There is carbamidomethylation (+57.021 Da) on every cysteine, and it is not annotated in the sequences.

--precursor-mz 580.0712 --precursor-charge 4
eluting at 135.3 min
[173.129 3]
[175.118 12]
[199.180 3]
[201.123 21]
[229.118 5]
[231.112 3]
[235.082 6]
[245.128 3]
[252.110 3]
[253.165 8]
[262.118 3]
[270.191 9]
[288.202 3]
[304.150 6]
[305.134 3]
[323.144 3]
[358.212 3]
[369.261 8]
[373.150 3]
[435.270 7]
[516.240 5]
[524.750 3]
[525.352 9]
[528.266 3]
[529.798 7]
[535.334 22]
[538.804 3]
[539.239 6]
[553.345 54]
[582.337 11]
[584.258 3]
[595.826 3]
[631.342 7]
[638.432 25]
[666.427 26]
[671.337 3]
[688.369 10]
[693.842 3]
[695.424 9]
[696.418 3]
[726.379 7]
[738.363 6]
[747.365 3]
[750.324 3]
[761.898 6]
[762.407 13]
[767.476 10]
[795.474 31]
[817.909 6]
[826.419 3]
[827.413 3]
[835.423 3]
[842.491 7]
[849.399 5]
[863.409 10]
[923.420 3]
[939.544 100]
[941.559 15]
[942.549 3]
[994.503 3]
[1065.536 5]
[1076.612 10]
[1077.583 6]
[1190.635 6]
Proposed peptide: IRVPSIEFNANHPFLFFIR
Reliability: 99%
PTMs: none
Formula: C112H165N29O25
Precursor error: +1.1 ppm
Observed mass: 2316.256 Da
Ion assignments:
[173.129 3] "int(SI-CO)"
[175.118 12] "y1"
[199.180 3] "unknown"
[201.123 21] "int(SI)"
[229.118 5] "unknown"
[231.112 3] "unknown"
[235.082 6] "unknown"
[245.128 3] "int(PF)"
[252.110 3] "int(NH)"
[253.165 8] "b2-NH3"
[262.118 3] "int(FN)"
[270.191 9] "b2"
[288.202 3] "y2"
[304.150 6] "unknown"
[305.134 3] "unknown"
[323.144 3] "int(ANH)"
[358.212 3] "int(PFL)"
[369.261 8] "b3"
[373.150 3] "unknown"
[435.270 7] "y3"
[516.240 5] "unknown"
[524.750 3] "unknown"
[525.352 9] "a5"
[528.266 3] "unknown"
[529.798 7] "unknown"
[535.334 22] "b5-H2O"
[538.804 3] "y8^2"
[539.239 6] "unknown"
[553.345 54] "b5"
[582.337 11] "y4"
[584.258 3] "unknown"
[595.826 3] "y9^2"
[631.342 7] "y10^2"
[638.432 25] "a6"
[666.427 26] "b6"
[671.337 3] "unknown"
[688.369 10] "y11^2"
[693.842 3] "unknown"
[695.424 9] "y5"
[696.418 3] "unknown"
[726.379 7] "unknown"
[738.363 6] "unknown"
[747.365 3] "unknown"
[750.324 3] "unknown"
[761.898 6] "y12^2"
[762.407 13] "unknown"
[767.476 10] "a7"
[795.474 31] "b7"
[817.909 6] "y13-NH3^2"
[826.419 3] "y13^2"
[827.413 3] "unknown"
[835.423 3] "unknown"
[842.491 7] "y6"
[849.399 5] "unknown"
[863.409 10] "unknown"
[923.420 3] "unknown"
[939.544 100] "y7"
[941.559 15] "unknown"
[942.549 3] "b8"
[994.503 3] "unknown"
[1065.536 5] "unknown"
[1076.612 10] "y8"
[1077.583 6] "unknown"
[1190.635 6] "y9"

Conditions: The sample originates from Homo sapiens. Cleaved with trypsin. For these spectra the fragmentation method was HCD.